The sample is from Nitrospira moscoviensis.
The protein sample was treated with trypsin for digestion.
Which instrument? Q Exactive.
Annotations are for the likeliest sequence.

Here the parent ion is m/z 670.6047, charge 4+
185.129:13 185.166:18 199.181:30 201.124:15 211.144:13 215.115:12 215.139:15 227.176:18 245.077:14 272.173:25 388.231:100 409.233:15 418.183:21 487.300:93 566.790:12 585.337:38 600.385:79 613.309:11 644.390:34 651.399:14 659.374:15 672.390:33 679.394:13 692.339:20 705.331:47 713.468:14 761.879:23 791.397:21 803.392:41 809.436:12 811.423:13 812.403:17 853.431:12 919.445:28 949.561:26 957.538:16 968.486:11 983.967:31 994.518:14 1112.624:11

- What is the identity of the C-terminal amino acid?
  That is arginine (R).

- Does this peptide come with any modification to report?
  No modification to report.

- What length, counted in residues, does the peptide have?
  It has 24 residues.

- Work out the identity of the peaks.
  y4	388.23
y5 +V	487.30
y6 +L	600.39
y7 +I	713.47
y9 +DE	957.54
b5	585.34
b7 +SH	809.44
b9 +GQ	994.52
b12^2 +HYD	705.33
b13^2 +L	761.88
b14^2 +T	812.40
b16^2 +VD	919.45
b16^3	613.31
b17^2 +E	983.97
y2-NH3	215.12
b14-H2O^2	803.39
b15-NH3^2	853.43
IL-CO internal	199.18
TV internal	201.12
LT internal	215.14
IL internal	227.18
DE internal	245.08

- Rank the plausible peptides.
  #1 RLTVDSHGQHYDLTVDEILVGVGR - confident

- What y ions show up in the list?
  y4, y5, y6, y7 and y9.